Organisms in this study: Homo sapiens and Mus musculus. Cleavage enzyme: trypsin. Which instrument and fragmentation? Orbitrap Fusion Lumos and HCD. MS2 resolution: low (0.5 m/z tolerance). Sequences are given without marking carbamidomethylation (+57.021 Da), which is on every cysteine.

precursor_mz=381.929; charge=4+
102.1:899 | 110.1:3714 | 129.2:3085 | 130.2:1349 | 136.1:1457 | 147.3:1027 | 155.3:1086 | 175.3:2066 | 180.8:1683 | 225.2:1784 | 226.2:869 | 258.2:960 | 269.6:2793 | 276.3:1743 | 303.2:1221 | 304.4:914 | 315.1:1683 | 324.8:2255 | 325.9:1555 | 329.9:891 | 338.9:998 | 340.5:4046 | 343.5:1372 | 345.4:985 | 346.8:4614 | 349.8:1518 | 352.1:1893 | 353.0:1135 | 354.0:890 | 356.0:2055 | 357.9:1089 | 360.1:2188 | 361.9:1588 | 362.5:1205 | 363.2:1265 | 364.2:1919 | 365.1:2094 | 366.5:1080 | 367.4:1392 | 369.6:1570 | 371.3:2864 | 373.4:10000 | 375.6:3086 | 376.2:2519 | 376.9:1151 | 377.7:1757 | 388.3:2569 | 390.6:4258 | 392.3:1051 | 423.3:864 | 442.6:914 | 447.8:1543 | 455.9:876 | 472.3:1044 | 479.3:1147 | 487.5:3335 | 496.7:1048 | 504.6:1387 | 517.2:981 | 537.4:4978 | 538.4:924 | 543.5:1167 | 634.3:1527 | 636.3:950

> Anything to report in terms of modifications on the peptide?
Negative.

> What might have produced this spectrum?
HSYENDGGQPHKR
Confidence: 0.99

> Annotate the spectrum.
y1: 175.3
y2: 303.2
y4: 537.4
y6 2+: 361.9
y7 2+: 390.6
y8 2+: 447.8
b2: 225.2
b3: 388.3
b4: 517.2
b10 2+: 543.5
H immonium: 110.1
Y immonium: 136.1
y4 isotope: 538.4

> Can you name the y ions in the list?
y1, y2, y4, y6, y7 and y8.

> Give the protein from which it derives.
Nuclear cap-binding protein subunit 1 (Ncbp1, Q3UYV9, Mus musculus), residues 6 to 18.

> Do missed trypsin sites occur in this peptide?
Missed cleavages: 1; C-terminal to K12.